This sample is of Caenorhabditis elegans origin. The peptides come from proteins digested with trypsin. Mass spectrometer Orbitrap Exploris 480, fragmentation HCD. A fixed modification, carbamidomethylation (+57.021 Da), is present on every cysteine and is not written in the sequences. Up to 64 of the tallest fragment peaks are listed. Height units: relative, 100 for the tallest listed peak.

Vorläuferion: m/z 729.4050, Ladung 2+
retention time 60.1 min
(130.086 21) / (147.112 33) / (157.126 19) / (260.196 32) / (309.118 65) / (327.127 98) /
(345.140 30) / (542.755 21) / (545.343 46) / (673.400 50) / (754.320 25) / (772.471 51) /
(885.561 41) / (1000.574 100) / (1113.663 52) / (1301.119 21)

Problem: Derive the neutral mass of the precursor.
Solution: Neutral mass: 1456.795 Da; formula: (m/z − 1.00728) × 2.

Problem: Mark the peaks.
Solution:
147.112 → y_1
260.196 → y_2
545.343 → y_4
673.400 → y_5
772.471 → y_6
885.561 → y_7
1000.574 → y_8
1113.663 → y_9
345.140 → b_3
130.086 → y_1-NH3
327.127 → b_3-H2O

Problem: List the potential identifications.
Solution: {"ESQLDLVQWVIK": "99%"}

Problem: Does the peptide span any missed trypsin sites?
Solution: None present.

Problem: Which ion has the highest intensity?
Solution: The peak at m/z 1000.574 belongs to y_8, i.e. the last 8 residues (DLVQWVIK), charge 1+.

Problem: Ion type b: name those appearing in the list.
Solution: b3.